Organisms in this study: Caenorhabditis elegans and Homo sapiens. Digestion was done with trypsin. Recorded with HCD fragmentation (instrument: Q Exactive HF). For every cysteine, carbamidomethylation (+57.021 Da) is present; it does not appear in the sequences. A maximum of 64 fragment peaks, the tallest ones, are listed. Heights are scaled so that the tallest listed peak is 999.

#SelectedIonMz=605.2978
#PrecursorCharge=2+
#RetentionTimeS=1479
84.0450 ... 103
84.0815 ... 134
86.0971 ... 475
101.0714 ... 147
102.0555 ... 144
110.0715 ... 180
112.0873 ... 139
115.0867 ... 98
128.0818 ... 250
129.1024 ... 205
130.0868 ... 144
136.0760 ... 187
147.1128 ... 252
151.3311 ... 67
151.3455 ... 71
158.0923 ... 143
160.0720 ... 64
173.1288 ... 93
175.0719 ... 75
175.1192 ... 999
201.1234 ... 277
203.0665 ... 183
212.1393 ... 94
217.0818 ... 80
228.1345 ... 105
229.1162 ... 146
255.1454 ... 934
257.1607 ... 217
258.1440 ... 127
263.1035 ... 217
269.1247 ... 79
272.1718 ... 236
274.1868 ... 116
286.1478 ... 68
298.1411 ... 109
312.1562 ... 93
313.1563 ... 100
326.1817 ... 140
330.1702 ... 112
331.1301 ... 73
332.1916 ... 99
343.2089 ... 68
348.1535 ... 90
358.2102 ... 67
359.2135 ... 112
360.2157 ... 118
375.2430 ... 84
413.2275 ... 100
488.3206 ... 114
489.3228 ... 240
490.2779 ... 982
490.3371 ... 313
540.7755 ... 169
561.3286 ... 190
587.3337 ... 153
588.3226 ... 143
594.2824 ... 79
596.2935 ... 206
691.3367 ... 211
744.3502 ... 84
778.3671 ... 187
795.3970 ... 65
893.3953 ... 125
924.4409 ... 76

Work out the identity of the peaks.
* 175.1192 = y1
* 298.1411 = y4²⁺
* 795.3970 = y6
* 924.4409 = y7
* 540.7755 = y8²⁺
* 286.1478 = b2
* 744.3502 = b6
* 158.0923 = y1-NH3
* 691.3367 = y5-NH3
* 778.3671 = y6-NH3
* 269.1247 = b2-NH3
* 102.0555 = a1
* 596.2935 = prec-H2O²⁺
* 84.0450 = immonium E-H2O
* 86.0971 = immonium L/I
* 101.0714 = immonium Q
* 112.0873 = immonium R-NH3
* 136.0760 = immonium Y

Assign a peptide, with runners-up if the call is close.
{"ERESLEYQR": "99%"}

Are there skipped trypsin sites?
Yes, 1; the enzyme did not cut after R2.

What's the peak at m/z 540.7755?
Ion: y8²⁺. m/z: 540.7755. Corresponds to the last 8 residues (RESLEYQR), charge 2+.